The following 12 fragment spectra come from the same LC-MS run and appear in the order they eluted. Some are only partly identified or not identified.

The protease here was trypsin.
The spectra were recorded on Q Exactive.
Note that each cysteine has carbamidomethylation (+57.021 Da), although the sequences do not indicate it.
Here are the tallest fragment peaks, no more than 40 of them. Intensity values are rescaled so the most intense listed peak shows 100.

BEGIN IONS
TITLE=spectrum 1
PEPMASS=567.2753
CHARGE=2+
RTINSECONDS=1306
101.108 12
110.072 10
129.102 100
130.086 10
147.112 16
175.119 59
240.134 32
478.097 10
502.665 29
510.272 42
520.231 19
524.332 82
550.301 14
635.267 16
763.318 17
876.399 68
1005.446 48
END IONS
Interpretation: KEIQDETDR
Confidence in the match: almost certain, 99%
Competing matches: nothing close
Matched peaks: 876.399 (y7); 175.119 (y1); 1005.446 (y8); 240.134 (b2-H2O); 520.231 (y4); 763.318 (y6); 635.267 (y5); 101.108 (a1)

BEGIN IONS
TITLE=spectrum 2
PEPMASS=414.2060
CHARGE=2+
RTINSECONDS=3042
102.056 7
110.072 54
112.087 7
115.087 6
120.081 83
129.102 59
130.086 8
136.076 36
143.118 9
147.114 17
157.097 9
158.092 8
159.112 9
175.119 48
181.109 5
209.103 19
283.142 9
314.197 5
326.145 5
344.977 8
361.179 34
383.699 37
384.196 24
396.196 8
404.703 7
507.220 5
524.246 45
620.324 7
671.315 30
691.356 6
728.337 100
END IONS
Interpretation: VGFYGER
Confidence in the match: almost certain, 98%
Competing matches: nothing close
Matched peaks: 728.337 (y6); 120.081 (immonium F); 129.102 (a2); 175.119 (y1); 524.246 (b5); 136.076 (immonium Y); 361.179 (y3); 671.315 (y5); 157.097 (b2); 158.092 (y1-NH3); 112.087 (immonium R-NH3); 102.056 (immonium E); 507.220 (y4-NH3)

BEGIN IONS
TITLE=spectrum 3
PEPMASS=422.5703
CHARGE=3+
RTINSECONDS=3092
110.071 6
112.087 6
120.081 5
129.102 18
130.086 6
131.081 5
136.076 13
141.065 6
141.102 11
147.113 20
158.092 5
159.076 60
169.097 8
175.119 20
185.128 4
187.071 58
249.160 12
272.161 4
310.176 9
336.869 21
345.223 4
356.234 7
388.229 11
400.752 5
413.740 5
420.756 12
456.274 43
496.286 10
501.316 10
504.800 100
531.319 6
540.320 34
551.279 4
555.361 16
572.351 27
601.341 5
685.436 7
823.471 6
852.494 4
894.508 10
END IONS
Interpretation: DAAPAERPILGR
Confidence in the match: almost certain, 99%
Competing matches: nothing close
Matched peaks: 504.800 (y9 2+); 159.076 (a2); 187.071 (b2); 456.274 (y8 2+); 540.320 (y10 2+); 336.869 (y9 3+); 175.119 (y1); 555.361 (y5); 420.756 (y7 2+); 141.102 (internal-AP-CO); 496.286 (y9-NH3 2+); 894.508 (y8-NH3); 169.097 (internal-AP); 356.234 (y6 2+); 823.471 (y7-NH3); 531.319 (y10-H2O 2+); 112.087 (immonium R-NH3); 158.092 (y1-NH3); 345.223 (y3)

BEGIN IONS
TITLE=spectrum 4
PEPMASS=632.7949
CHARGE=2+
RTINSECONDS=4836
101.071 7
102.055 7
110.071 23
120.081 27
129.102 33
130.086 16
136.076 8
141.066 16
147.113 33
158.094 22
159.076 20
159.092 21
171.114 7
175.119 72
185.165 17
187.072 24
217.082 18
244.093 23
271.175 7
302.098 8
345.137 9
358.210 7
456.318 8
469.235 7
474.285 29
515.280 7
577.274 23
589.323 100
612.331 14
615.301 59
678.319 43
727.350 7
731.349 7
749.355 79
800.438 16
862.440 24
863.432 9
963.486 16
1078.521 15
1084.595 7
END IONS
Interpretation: GEDTLATWSER
Confidence in the match: almost certain, 99%
Competing matches: nothing close
Matched peaks: 749.355 (y6); 175.119 (y1); 678.319 (y5); 862.440 (y7); 187.072 (b2); 577.274 (y4); 158.094 (y1-NH3); 159.092 (immonium W); 159.076 (a2); 217.082 (internal-DT); 963.486 (y8); 1078.521 (y9); 302.098 (b3); 731.349 (y6-H2O); 102.055 (immonium E)

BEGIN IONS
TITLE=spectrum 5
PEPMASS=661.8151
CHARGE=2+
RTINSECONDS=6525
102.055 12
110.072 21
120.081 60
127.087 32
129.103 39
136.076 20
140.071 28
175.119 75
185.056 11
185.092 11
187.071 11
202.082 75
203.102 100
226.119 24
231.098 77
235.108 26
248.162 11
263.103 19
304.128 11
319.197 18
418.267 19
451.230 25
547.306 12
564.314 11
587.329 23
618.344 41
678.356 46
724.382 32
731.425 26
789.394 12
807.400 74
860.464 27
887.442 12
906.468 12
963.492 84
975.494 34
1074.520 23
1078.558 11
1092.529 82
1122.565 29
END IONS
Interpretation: TEEGLDNLFER
Confidence in the match: almost certain, 99%
Competing matches: nothing close
Matched peaks: 203.102 (a2); 963.492 (y8); 1092.529 (y9); 231.098 (b2); 175.119 (y1); 120.081 (immonium F); 678.356 (y5); 451.230 (y3); 1074.520 (y9-H2O); 906.468 (y7); 102.055 (immonium E); 187.071 (internal-EG); 564.314 (y4)

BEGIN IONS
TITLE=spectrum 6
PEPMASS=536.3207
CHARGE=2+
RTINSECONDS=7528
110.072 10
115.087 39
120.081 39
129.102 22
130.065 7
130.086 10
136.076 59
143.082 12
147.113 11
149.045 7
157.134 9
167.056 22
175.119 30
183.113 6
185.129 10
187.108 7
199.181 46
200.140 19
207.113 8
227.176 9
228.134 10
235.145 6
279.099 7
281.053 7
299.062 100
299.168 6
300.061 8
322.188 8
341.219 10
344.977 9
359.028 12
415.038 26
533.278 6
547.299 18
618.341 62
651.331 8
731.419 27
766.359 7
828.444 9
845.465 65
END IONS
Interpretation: LLNIAMQLR
Confidence in the match: almost certain, 99%
Competing matches: nothing close
Matched peaks: 845.465 (y7); 618.341 (y5); 199.181 (a2); 175.119 (y1); 731.419 (y6); 547.299 (y4); 341.219 (b3); 828.444 (y7-NH3); 227.176 (b2)

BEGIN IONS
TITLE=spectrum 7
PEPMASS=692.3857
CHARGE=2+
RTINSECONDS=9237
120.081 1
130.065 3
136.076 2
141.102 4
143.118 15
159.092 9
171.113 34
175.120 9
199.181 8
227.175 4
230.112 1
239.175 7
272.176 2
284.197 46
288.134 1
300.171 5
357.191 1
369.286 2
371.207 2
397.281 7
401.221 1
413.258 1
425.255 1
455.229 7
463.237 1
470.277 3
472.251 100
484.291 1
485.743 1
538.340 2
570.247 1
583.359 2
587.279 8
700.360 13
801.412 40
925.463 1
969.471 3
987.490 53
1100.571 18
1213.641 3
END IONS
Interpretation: AVILWTLDPAER
Confidence in the match: almost certain, 99%
Competing matches: nothing close
Matched peaks: 472.251 (y4); 987.490 (y8); 284.197 (b3); 801.412 (y7); 171.113 (b2); 1100.571 (y9); 143.118 (a2); 700.360 (y6); 175.120 (y1); 159.092 (immonium W); 199.181 (internal-IL-CO); 587.279 (y5); 397.281 (b4); 455.229 (y4-NH3); 300.171 (internal-LW); 227.175 (internal-IL); 969.471 (y8-H2O); 369.286 (a4); 583.359 (b5); 272.176 (internal-LW-CO); 357.191 (y3-H2O); 570.247 (y5-NH3); 288.134 (internal-WT); 413.258 (internal-ILW); 401.221 (internal-LWT)

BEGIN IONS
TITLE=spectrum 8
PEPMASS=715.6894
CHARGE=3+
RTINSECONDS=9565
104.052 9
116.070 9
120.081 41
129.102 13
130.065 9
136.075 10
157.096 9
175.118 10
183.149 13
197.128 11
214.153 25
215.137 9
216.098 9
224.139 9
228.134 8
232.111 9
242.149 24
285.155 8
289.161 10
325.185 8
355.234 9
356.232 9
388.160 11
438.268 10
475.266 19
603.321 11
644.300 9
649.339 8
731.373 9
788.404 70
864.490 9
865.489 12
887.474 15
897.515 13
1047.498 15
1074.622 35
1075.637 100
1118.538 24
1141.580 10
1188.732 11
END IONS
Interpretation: GSPINISQMVACVGQQSVGGR
Confidence in the match: highly likely, 90%
Competing matches: nothing close
Matched peaks: 788.404 (y8); 1118.538 (y11); 475.266 (y5); 1047.498 (y10); 887.474 (y9); 603.321 (y6); 175.118 (y1); 438.268 (internal-PINI); 289.161 (y3); 104.052 (immonium M); 731.373 (y7); 325.185 (internal-PIN); 285.155 (internal-VGQ)

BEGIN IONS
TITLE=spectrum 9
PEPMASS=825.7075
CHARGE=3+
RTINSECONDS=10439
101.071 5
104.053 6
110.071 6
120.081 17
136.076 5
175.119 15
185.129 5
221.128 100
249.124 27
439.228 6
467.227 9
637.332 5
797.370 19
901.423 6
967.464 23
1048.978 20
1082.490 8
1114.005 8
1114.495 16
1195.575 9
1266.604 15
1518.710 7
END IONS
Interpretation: TFM(+15.99)DFNSVNHALDGICGLYER
Confidence in the match: highly likely, 90%
Competing matches: nothing close
Matched peaks: 221.128 (a2); 249.124 (b2); 967.464 (y8); 797.370 (y6); 120.081 (immonium F); 1266.604 (y11); 175.119 (y1); 467.227 (y3); 1195.575 (y10); 1114.005 (y19 2+); 1082.490 (y9); 110.071 (immonium H); 104.053 (immonium M); 185.129 (internal-AL); 136.076 (immonium Y); 637.332 (y5)

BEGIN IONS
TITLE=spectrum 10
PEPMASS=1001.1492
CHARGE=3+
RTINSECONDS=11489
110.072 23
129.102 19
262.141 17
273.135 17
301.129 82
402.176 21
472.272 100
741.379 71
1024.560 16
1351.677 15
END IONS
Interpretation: YHTQGQAFCLSVFDHWAIVPGDPLDK
Confidence in the match: about even, 60%
Competing matches: nothing close
Matched peaks: 472.272 (y4); 301.129 (b2); 741.379 (y7); 110.072 (immonium H); 402.176 (b3); 129.102 (y1-H2O); 262.141 (y2); 273.135 (a2); 1024.560 (y10)

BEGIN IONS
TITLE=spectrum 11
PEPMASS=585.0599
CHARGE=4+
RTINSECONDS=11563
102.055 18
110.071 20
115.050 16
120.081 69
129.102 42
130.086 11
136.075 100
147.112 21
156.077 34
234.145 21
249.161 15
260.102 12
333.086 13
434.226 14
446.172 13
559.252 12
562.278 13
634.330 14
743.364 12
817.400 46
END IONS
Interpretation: ICDGILALLDSHLVPSAGAAESK
Confidence in the match: highly likely, 90%
Competing matches: nothing close
Matched peaks: 817.400 (y9); 129.102 (y1-H2O); 234.145 (y2); 147.112 (y1); 110.071 (immonium H); 102.055 (immonium E); 434.226 (y4); 562.278 (y6); 333.086 (internal-CDG); 446.172 (b4); 743.364 (b7); 559.252 (b5); 130.086 (y1-NH3)

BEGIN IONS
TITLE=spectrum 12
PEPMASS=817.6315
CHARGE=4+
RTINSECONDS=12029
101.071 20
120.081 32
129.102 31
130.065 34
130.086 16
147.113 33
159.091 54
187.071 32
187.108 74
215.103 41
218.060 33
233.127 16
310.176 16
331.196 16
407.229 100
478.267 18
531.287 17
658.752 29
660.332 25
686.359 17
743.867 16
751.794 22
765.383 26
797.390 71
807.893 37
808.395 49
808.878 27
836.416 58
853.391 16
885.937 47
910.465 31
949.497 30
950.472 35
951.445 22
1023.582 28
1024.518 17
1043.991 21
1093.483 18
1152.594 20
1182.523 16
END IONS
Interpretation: DVVSSHLDGGGSAGEEGVEDAFELLHEINER
Confidence in the match: highly likely, 90%
Competing matches: nothing close
Matched peaks: 187.108 (a2); 797.390 (y6); 808.395 (y13 2+ iso1); 885.937 (y15 2+); 215.103 (b2); 807.893 (y13 2+); 950.472 (y16 2+); 120.081 (immonium F); 910.465 (y7); 660.332 (y5); 1152.594 (y9); 1093.483 (b12-H2O); 531.287 (y4); 853.391 (b8); 1182.523 (b13)